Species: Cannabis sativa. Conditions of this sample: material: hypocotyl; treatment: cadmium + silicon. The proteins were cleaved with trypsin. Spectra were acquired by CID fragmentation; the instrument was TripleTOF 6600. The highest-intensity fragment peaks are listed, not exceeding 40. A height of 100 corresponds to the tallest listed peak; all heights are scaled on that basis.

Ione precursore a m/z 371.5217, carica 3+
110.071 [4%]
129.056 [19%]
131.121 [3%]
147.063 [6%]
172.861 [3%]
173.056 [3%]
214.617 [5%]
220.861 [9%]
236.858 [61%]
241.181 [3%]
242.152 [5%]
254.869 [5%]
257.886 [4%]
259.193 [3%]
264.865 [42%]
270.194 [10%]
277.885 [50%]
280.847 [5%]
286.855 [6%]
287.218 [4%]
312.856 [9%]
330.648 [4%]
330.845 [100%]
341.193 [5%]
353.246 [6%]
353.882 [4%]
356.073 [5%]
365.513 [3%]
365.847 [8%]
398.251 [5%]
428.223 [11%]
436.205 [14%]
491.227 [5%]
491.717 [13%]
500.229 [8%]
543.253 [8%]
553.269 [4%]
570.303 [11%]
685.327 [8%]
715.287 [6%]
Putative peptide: RIQGDDSGHK [firm]
PTMs: none
Calculated mass: 1111.5370 Da
Matched intensity: 17%
Bond coverage: 5 of 9
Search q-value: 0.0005
Protein's organism: Cannabis sativa
Residues whose order the peaks leave open: R1-I2, G4-D5, G8-K10
Peak identities: 341.193 y3; 428.223 y4; 214.617 y4(2+); 543.253 y5; 270.194 b2; 398.251 b3; 570.303 b5; 685.327 b6; 553.269 b5-NH3; 365.513 prec-H2O(3+); 365.847 prec-NH3(3+); 110.071 imm(H)